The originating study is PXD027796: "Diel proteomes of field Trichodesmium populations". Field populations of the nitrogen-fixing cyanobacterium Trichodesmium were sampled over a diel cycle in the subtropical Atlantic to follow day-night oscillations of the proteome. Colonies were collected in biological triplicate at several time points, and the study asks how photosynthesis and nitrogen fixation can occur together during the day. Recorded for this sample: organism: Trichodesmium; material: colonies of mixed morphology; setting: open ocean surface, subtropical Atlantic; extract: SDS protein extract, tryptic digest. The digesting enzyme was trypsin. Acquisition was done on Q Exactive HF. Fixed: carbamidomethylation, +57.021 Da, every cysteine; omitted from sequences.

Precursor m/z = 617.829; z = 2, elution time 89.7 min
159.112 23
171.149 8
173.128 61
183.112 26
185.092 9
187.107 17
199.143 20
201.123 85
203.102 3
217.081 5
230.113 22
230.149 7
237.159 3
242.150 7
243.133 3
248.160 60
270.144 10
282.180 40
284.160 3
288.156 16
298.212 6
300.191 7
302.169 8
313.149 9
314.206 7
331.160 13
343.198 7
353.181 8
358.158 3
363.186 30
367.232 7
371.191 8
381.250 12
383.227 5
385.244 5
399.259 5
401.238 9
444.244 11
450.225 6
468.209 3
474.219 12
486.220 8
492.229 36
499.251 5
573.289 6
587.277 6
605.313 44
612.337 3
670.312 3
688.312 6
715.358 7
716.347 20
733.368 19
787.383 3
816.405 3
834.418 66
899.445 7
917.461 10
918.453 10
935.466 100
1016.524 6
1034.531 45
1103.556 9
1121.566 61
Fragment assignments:
  248.160 y2
  363.186 y3
  492.229 y4
  605.313 y5
  733.368 y6
  834.418 y7
  1034.531 y9
  1121.566 y10
  201.123 b2
  314.206 b3
  401.238 b4
  230.149 y2-H2O
  474.219 y4-H2O
  715.358 y6-H2O
  716.347 y6-NH3
  816.405 y7-H2O
  1016.524 y9-H2O
  1103.556 y10-H2O
  183.112 b2-H2O
  383.227 b4-H2O
  612.337 b6-H2O
  173.128 a2
  217.081 int(DT)
  230.113 int(TQ)
  242.150 int(QL)
  243.133 int(LE)
  270.144 int(SLS-H2O)
  284.160 int(LST-H2O)
  288.156 int(SLS)
  302.169 int(LST)
  343.198 int(TQL)
  353.181 int(QLE-H2O)
  358.158 int(LED)
  371.191 int(QLE)
  486.220 int(QLED)
Assignment: ISLSTQLEDTK, confident
Chemical formula: C52H91N13O21
Monoisotopic mass: 1233.6452 Da
Share of listed intensity explained: 67%
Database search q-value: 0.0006
Measured neutral mass: 1233.643 Da
Order not fixed by the main ion series: T10-K11